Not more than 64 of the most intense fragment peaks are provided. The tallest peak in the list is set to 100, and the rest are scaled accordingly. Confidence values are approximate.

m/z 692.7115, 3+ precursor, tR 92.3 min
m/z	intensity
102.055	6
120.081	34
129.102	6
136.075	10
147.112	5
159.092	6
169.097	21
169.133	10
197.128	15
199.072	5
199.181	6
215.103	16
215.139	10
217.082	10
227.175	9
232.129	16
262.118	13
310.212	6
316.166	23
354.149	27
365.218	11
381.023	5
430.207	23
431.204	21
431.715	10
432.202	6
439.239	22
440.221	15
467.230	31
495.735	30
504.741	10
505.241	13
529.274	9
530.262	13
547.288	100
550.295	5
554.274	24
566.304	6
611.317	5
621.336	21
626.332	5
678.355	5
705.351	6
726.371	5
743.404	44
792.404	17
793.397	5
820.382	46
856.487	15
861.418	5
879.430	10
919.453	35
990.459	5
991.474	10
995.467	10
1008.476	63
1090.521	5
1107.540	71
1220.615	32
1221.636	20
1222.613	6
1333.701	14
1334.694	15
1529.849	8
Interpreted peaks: 232.129 (y(2)) | 547.288 (y(5)) | 743.404 (y(7)) | 856.487 (y(8)) | 550.295 (b(5)) | 621.336 (b(6)) | 678.355 (b(7)) | 792.404 (b(8)) | 879.430 (b(9)) | 440.221 (b(9) 2+) | 1008.476 (b(10)) | 504.741 (b(10) 2+) | 1107.540 (b(11)) | 554.274 (b(11) 2+) | 1220.615 (b(12)) | 1333.701 (b(13)) | 1529.849 (b(15)) | 215.103 (y(2)-NH3) | 530.262 (y(5)-NH3) | 726.371 (y(7)-NH3) | 861.418 (b(9)-H2O) | 990.459 (b(10)-H2O) | 495.735 (b(10)-H2O 2+) | 1090.521 (b(11)-NH3) | 169.097 (internal PA) | 169.133 (internal PV-CO) | 197.128 (internal PV) | 199.072 (internal SE-H2O) | 199.181 (internal IL-CO) | 217.082 (internal SE) | 227.175 (internal IL) | 262.118 (internal FN) | 310.212 (internal LPV) | 316.166 (internal PAF) | 365.218 (internal PVPA) | 430.207 (internal PAFN) | 626.332 (internal PVPAFN) | 102.055 (imm(E)) | 120.081 (imm(F)) | 1334.694 (b(13) iso1)
ID: HIADLAGNSEVILPVPAFNV, probability 0.99
Formula: C95H150N24O28
Calculated monoisotopic mass: 2075.1051 Da
Precursor error: +3.6 ppm
Intensity explained: 70%
Bond coverage: 11 of 19
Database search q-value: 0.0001
From protein: Alpha-enolase (ENO1, P06733)
Measured neutral mass: 2075.113 Da

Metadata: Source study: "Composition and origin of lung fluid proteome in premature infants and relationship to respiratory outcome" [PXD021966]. Source organism: Homo sapiens. Global proteomics of tracheal aspirate and plasma from intubated extremely premature infants with lung injury, to find the composition and origin of lung fluid proteins and candidate biomarkers of later respiratory outcome. This deposit contains tracheal aspirate and plasma runs from different infants. Enzymatic digestion was performed using trypsin. Recorded with HCD fragmentation (instrument: Q Exactive).